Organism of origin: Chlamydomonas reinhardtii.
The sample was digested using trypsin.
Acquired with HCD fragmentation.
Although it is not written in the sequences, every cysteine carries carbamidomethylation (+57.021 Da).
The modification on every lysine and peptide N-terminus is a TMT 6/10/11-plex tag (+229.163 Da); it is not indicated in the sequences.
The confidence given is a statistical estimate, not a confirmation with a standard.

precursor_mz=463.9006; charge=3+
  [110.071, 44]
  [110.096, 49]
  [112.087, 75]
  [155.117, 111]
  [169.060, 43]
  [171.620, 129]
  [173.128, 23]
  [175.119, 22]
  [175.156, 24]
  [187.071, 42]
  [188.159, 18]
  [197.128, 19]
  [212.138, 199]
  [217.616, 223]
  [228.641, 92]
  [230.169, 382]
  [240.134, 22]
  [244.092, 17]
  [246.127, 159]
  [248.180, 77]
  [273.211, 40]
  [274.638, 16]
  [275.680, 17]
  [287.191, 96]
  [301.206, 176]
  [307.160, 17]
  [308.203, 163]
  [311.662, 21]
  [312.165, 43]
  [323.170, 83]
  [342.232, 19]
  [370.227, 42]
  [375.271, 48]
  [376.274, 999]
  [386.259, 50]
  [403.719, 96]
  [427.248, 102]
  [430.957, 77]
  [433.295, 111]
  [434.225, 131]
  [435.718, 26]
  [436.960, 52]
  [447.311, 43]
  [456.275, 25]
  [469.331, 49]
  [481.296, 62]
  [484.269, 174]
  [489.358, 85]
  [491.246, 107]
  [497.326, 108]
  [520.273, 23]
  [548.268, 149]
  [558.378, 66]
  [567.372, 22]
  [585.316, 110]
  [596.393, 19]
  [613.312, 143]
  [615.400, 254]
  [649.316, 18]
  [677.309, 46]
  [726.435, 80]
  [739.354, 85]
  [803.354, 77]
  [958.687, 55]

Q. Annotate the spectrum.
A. 376.274 is y1 | 489.358 is y2 | 287.191 is b1 | 434.225 is b2 | 491.246 is b3 | 548.268 is b4 | 677.309 is b5 | 558.378 is y3-H3PO4 | 615.400 is y4-H3PO4 | 308.203 is y4-H3PO4²⁺ | 370.227 is b2-CH4SO | 427.248 is b3-CH4SO | 484.269 is b4-CH4SO | 613.312 is b5-CH4SO | 803.354 is b7-H3PO4 | 520.273 is a4 | 649.316 is a5 | 244.092 is internal-GGE | 230.169 is intact tag

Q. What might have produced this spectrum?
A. {"GM(+15.99)GGEGS(+79.97)LK": "99%"}

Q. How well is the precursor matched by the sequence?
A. The calculated m/z is 463.8998, so the error is +1.7 ppm.

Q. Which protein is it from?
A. ABC transporter domain-containing protein (CHLRE_14g618400v5, A0A2K3CXR7), residues 676 to 684.

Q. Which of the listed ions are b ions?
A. b1, b2, b3, b4 and b5.